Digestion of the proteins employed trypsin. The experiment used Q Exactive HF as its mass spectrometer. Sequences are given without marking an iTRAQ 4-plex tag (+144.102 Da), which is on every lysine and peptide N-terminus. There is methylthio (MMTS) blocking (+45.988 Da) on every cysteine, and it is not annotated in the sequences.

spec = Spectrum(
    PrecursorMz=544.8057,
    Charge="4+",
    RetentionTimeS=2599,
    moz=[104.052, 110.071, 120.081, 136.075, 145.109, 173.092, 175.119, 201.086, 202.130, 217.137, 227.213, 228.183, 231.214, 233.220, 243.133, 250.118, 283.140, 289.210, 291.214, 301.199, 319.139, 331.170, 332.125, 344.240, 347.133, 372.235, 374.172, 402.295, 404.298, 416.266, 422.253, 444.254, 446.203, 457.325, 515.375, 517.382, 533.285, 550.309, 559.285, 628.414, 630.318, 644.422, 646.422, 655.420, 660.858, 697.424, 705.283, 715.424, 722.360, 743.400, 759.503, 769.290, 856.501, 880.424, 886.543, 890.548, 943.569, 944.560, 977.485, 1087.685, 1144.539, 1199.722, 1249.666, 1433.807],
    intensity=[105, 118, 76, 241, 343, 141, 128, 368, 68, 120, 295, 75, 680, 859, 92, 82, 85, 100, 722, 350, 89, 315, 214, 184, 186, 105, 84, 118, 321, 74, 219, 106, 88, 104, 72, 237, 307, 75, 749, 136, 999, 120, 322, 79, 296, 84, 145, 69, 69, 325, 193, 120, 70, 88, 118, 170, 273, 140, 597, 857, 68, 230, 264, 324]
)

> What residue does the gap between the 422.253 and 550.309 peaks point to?
A difference of 128.056 is observed; it matches glutamine (Q), residue mass 128.059.

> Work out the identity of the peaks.
291.214 -> y1+ | 422.253 -> y2+ | 550.309 -> y3+ | 722.360 -> y5+ | 880.424 -> y7+ | 977.485 -> y8+ | 1249.666 -> y9+ | 660.858 -> y10++ | 1433.807 -> y11+ | 331.170 -> b2+ | 444.254 -> b3+ | 559.285 -> b4+ | 630.318 -> b5+ | 743.400 -> b6+ | 1199.722 -> b9+ | 533.285 -> y3-NH3+ | 416.266 -> a3+ | 457.325 -> internal LAK | 104.052 -> M immonium | 145.109 -> cleaved tag

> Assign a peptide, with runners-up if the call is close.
{"ADIDALLAKPGTGDQMK": "firm, 99%"}

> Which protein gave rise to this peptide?
Pectinesterase inhibitor domain-containing protein (TRITD_5Bv1G250340, A0A9R0XPC6, Triticum turgidum), residues 85 to 101.

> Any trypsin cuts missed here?
Missed sites: 0.

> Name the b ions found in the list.
b2, b3, b4, b5, b6 and b9.

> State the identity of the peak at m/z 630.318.
Identity of m/z 630.318: b5+ - the first 5 residues (ADIDA), charge 1+.